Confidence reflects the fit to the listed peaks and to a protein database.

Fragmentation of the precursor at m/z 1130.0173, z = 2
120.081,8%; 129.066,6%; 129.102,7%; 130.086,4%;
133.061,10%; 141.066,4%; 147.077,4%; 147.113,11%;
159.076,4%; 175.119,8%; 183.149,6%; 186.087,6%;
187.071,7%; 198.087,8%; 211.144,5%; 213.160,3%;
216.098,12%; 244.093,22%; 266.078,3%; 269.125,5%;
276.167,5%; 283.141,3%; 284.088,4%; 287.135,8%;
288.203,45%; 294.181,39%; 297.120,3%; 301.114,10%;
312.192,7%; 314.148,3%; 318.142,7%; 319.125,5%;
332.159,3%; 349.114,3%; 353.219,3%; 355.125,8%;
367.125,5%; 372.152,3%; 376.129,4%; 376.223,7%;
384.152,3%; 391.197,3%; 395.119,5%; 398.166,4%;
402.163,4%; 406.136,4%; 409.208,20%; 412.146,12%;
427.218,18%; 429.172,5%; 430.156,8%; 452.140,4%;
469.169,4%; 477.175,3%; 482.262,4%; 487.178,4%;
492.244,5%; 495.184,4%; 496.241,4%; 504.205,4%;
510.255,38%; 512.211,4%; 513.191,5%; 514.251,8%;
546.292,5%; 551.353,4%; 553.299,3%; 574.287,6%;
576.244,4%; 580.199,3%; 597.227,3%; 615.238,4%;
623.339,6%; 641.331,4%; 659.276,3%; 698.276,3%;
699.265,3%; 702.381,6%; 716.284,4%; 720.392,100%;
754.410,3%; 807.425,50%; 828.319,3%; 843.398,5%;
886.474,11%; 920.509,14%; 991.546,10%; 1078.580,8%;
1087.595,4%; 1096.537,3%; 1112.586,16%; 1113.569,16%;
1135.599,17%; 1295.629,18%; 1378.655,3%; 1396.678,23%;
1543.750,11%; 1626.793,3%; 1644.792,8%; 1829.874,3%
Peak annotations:
  147.113 y1 +K
  294.181 y2 +F
  409.208 y3 +D
  510.255 y4 +T
  623.339 y5 +I
  720.392 y6 +P
  807.425 y7 +S
  920.509 y8 +L
  991.546 y9 +A
  1078.580 y10 +S
  1135.599 y11 +G
  1295.629 y12 +C[Carbamidomethyl]
  1396.678 y13 +T
  1543.750 y14 +F
  1644.792 y15 +T
  1829.874 y17 +GQ
  187.071 b2 +GE
  301.114 b3 +N
  430.156 b4 +Q[Deamidated]
  487.178 b5 +G
  615.238 b6 +Q
  716.284 b7 +T
  129.102 y1-H2O
  130.086 y1-NH3
  391.197 y3-H2O
  492.244 y4-H2O
  702.381 y6-H2O
  1378.655 y13-H2O
  1626.793 y15-H2O
  284.088 b3-NH3
  412.146 b4-H2O
  469.169 b5-H2O
  597.227 b6-H2O
  698.276 b7-H2O
  699.265 b7-NH3
  159.076 a2
  402.163 a4
  183.149 internal PI-CO
  186.087 internal GQ
  198.087 internal GSA-H2O
  211.144 internal PI
  216.098 internal GSA
  244.093 internal EN
  269.125 internal GQT-H2O
  287.135 internal GQT
  312.192 internal PIT
  376.129 internal C[Carbamidomethyl]GSA
  406.136 internal TC[Carbamidomethyl]GS
  427.218 internal PITD
  429.172 internal NQ[Deamidated]GQ
  574.287 internal PITDF
  120.081 imm F
Call: GENQ[Deamidated]GQTFTC[Carbamidomethyl]GSALSPITDFK
How sure: probable
Other candidates: GEN[Deamidated]QGQTFTC[Carbamidomethyl]GSALSPITDFK (outside chance)
Chemical formula: C96H147N25O36S; Theoretical neutral mass: 2258.0161 Da; Precursor error: +1.7 ppm; Intensity explained: 68%; Cleavages seen: 19 of 20; Source protein: A-type potassium channel modulatory protein DPP6 (DPP6, P42658); Organism: Homo sapiens; Measured neutral mass: 2258.020 Da; Residues the ladder does not order: G1-E2

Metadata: The sample is from Homo sapiens. Experimental condition: clinical group: histologically normal; time: adult; material: frontal cortex; extract: basic reversed-phase peptide fractionation; method: basic reversed-phase fractionation, LTQ Orbitrap Elite; fraction: 10. The sample was digested using trypsin. MS2 fragmentation method: HCD.